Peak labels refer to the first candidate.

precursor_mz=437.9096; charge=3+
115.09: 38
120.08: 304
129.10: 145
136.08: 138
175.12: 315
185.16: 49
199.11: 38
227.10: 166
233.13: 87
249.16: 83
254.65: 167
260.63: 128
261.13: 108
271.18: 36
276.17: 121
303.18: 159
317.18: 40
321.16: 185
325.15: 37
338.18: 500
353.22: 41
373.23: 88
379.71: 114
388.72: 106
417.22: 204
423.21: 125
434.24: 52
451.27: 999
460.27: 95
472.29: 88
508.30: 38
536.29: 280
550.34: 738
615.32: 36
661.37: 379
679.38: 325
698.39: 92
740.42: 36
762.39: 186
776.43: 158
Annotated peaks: 120.08 imm F, 136.08 imm Y, 175.12 y1, 199.11 int. PE-CO, 227.10 int. PE, 276.17 b2, 317.18 b5++, 321.16 y2-NH3, 338.18 y2, 379.71 y6-H2O++, 388.72 y6++, 423.21 b3, 434.24 y3-NH3, 451.27 y3, 472.29 b4-CH4SO, 508.30 a4, 536.29 b4, 550.34 y4, 661.37 y5-H2O, 679.38 y5, 698.39 b6-CH4SO, 762.39 b6, 776.43 y6
Match: FKM(ox)LPEVLYR (prob. 99%)
Molecular formula: C62H98N14O15S
Error: +1.0 ppm
Share of listed intensity explained: 78%
Protein match: Leucine-rich repeat-containing protein 40 (LRRC40, Q9H9A6)
Taxon: Homo sapiens
Order taken from the database: F1-K2

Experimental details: The biological source of the sample is Homo sapiens. Protein digestion was performed with trypsin. The fragmentation method was HCD.